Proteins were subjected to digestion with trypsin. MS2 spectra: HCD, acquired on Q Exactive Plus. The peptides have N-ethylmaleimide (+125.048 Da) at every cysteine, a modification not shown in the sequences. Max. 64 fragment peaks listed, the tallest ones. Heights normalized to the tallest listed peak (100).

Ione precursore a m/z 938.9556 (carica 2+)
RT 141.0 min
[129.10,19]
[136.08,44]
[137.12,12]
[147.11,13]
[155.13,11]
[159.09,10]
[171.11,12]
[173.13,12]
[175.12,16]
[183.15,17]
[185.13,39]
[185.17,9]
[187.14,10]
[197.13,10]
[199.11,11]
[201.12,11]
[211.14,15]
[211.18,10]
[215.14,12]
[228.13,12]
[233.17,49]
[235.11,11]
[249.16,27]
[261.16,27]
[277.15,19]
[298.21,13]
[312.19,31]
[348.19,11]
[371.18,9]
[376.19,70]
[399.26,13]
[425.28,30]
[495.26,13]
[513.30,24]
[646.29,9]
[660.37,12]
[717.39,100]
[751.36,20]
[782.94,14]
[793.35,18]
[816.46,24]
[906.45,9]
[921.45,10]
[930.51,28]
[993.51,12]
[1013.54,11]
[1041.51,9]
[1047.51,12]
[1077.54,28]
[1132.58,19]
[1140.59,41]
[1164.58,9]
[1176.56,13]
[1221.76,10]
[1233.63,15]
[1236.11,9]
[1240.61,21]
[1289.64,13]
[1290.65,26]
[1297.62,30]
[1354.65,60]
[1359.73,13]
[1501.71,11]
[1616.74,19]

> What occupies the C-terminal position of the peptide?
R, that is, arginine.

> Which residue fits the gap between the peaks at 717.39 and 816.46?
A residue mass of 99.07, that of valine (V), matches the observed gap of 99.07.

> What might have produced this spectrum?
FLDFGGYM[Oxidation]NVGFNTLR[Label:13C(6)15N(4)]
Probability correct: 0.99

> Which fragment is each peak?
mz,ion
717.39,y6
376.19,b3
1354.65,y12
233.17,a2
136.08,Y immonium
185.13,y1
1297.62,y11
1077.54,y9
261.16,b2
1290.65,y12-CH4SO
816.46,y7
513.30,y4
1240.61,y10
751.36,y13^2
1616.74,y14
1233.63,y11-CH4SO
298.21,y2
399.26,y3
660.37,y5
215.14,int TL
1501.71,y13
1013.54,y9-CH4SO
348.19,a3
197.13,int TL-H2O
187.14,int TL-CO

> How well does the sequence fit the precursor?
The m/z calculates to 938.9499, so the error is +6.0 ppm.

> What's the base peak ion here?
Peak m/z 717.39 -> y6: the last 6 residues (GFNTLR), charge 1+.

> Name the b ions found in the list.
b2 and b3.

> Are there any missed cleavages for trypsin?
None present.